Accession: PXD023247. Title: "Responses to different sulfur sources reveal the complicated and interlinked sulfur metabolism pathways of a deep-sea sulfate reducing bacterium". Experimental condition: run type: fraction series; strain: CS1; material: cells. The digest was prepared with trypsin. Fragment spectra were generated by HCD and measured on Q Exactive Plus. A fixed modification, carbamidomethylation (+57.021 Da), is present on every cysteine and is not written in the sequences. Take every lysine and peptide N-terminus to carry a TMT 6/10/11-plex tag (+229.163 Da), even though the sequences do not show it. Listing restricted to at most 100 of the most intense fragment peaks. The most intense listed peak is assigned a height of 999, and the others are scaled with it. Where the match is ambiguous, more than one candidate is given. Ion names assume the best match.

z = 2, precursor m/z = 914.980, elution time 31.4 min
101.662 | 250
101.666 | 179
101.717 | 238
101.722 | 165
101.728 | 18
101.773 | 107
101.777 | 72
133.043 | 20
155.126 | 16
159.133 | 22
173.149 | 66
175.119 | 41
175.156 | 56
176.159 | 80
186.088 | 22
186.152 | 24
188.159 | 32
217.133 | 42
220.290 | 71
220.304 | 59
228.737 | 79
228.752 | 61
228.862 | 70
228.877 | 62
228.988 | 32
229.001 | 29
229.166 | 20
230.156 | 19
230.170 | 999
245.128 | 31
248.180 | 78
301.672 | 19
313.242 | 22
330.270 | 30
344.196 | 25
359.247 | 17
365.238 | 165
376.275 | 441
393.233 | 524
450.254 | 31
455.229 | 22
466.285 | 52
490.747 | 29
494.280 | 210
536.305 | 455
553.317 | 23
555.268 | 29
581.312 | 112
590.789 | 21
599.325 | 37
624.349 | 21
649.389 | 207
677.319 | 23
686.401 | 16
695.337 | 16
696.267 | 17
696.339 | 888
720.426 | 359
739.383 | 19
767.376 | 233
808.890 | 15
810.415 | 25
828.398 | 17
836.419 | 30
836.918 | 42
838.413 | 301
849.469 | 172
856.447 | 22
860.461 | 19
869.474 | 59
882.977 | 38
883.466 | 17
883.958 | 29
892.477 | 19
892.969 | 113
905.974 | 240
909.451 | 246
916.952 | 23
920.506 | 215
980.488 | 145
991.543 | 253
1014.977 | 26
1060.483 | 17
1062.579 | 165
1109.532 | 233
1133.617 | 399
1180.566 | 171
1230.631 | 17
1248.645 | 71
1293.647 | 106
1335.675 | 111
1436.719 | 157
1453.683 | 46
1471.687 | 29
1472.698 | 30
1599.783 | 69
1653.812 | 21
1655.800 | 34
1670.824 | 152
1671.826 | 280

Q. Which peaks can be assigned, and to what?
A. 230.170 (tag ion), 696.339 (b4), 393.233 (b1), 536.305 (y2), 376.275 (y1), 1133.617 (y9), 720.426 (y4), 838.413 (b6), 991.543 (y7), 909.451 (b7), 905.974 (p-18^2), 767.376 (b5), 1109.532 (b9), 920.506 (y6), 494.280 (b2), 649.389 (y3), 849.469 (y5), 1180.566 (b10), 365.238 (a1), 1062.579 (y8), 1436.719 (y12), 980.488 (b8), 581.312 (b3), 1335.675 (y11), 1293.647 (b11), 1248.645 (y10), 466.285 (a2), 1453.683 (b12), 810.415 (a6), 553.317 (a3), 133.043 (imm(C(cam))), 739.383 (a5), 359.247 (y1-17), 1230.631 (y10-18)

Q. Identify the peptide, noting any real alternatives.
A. {"YTSDAAAAEALCK": 0.99}

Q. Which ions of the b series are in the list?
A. b1, b2, b3, b4, b5, b6, b7, b8, b9, b10, b11 and b12.

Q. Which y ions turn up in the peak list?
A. y1, y2, y3, y4, y5, y6, y7, y8, y9, y10, y11 and y12.

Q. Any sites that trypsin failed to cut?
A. No missed cleavages.

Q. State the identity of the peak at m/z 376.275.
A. m/z 376.275 is y1: the last residue (K), charge 1+.